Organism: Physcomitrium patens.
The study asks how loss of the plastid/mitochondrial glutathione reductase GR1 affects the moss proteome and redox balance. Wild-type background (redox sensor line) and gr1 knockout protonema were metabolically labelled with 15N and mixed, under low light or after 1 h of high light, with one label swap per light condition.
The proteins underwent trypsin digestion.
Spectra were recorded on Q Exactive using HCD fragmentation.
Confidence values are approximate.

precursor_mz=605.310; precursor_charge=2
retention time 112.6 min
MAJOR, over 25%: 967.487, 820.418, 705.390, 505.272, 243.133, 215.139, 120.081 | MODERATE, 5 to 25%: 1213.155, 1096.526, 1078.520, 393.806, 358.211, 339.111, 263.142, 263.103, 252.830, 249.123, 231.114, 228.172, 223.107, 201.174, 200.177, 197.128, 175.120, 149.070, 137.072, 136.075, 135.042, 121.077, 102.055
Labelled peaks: {"967.49": "y9", "215.14": "a2", "243.13": "b2", "505.27": "y5", "820.42": "y8", "705.39": "y7", "120.08": "F immonium", "1096.53": "y10", "1078.52": "y10-H2O", "102.06": "E immonium", "263.10": "internal FD", "175.12": "y1"}
Proposed peptides:
  IEFDTVGSVSR, 99%
Modified residues: none; Theoretical neutral mass: 1208.6037 Da; Matched intensity: 79%; Observed mass: 1208.605 Da; Peptide ends: one end was not made by the enzyme; Order taken from the database: T5-V6, G7-S10